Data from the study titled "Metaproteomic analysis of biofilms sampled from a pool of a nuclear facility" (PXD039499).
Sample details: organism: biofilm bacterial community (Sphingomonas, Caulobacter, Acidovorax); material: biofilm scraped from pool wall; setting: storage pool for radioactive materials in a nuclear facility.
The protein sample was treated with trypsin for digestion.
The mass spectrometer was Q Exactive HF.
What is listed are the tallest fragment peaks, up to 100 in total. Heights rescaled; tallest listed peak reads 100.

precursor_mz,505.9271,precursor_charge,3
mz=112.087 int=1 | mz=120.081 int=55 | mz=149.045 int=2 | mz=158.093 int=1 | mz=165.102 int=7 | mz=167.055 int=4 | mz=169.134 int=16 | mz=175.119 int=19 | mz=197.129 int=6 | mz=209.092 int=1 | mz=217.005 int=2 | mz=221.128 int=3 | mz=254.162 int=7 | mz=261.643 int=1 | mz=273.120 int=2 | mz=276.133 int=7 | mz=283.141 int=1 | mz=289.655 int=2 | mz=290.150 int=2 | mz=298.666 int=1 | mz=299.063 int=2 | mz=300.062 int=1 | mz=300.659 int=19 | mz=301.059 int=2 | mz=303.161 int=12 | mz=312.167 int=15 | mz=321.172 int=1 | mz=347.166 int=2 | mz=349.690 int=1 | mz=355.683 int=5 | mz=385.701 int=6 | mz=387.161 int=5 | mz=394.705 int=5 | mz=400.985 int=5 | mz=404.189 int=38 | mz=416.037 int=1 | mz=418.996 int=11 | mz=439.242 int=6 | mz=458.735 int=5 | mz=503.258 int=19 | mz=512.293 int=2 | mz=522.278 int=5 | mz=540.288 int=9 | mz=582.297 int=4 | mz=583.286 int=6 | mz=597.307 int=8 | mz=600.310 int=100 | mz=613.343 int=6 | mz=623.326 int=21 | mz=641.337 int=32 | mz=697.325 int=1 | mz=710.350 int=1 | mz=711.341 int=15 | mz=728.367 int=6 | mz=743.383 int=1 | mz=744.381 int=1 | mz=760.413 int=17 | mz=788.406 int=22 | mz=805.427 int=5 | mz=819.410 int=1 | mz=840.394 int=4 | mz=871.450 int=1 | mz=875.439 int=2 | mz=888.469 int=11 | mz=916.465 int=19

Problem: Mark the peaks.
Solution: y1 at 175.119; y2 at 290.150; y3 at 347.166; y4 at 404.189; y5 at 503.258; y6 at 600.310; y6²⁺ at 300.659; y7 at 728.367; y8 at 875.439; b2 at 254.162; b4 at 439.242; b5 at 540.288; b6 at 641.337; b6²⁺ at 321.172; b7 at 788.406; b7²⁺ at 394.705; b8 at 916.465; b8²⁺ at 458.735; y1-NH3 at 158.093; y2-NH3 at 273.120; y4-NH3 at 387.161; y6-H2O at 582.297; y6-NH3 at 583.286; y7-NH3 at 711.341; y7-H2O²⁺ at 355.683; b5-H2O at 522.278; b5-H2O²⁺ at 261.643; b6-H2O at 623.326; b6-H2O²⁺ at 312.167; b7-H2O²⁺ at 385.701; a5 at 512.293; a6 at 613.343; a7 at 760.413; a8 at 888.469; int PV-CO at 169.134; int PV at 197.129; int FQ at 276.133; int PGQ at 283.141; imm R-NH3 at 112.087; imm F at 120.081

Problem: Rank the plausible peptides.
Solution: RPGQTTFQPVGGDR
Conf.: very high

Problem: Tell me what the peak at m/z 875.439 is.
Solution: m/z 875.439 is y8: the last 8 residues (FQPVGGDR), charge 1+.

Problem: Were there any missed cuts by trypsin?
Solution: No.

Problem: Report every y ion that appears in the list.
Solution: y1, y2, y3, y4, y5, y6, y7 and y8.

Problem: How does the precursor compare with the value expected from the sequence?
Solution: Error in ppm: +0.3 (calculated m/z 505.9269).